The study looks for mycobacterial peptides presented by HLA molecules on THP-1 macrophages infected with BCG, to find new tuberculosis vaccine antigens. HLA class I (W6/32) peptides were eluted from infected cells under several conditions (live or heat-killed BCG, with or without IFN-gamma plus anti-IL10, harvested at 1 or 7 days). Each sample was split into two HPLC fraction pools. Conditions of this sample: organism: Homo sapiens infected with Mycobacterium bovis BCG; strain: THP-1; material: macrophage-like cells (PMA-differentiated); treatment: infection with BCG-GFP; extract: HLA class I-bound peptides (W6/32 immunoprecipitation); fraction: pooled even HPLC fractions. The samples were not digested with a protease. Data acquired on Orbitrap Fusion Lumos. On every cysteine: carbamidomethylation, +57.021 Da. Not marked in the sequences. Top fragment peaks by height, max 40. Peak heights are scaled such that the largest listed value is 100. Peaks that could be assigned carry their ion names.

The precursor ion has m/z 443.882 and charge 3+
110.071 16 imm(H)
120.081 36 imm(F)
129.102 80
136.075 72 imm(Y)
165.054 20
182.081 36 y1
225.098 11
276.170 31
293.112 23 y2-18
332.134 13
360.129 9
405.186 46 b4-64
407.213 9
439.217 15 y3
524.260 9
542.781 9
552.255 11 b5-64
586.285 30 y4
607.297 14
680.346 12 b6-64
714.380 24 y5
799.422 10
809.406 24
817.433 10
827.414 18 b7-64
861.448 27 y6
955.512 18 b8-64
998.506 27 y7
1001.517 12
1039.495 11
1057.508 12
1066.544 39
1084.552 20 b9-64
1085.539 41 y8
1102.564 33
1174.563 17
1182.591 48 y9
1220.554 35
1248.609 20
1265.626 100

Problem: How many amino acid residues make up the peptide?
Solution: 10 residues long.

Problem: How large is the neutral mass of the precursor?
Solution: Taking the proton mass 1.00728 off the m/z and then multiplying by 3 gives 1328.624 Da.

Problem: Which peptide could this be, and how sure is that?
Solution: M[Oxidation]PSHFKFKEY [very high]

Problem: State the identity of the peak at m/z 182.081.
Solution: The ion y1 gives the peak at m/z 182.081; it corresponds to the last residue (Y), charge 1+.

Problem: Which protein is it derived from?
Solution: Phosphatidylinositol 5-phosphate 4-kinase type-2 alpha (PIP4K2A, P48426, Homo sapiens), residues 84 to 93.

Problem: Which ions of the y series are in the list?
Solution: y1, y3, y4, y5, y6, y7, y8 and y9.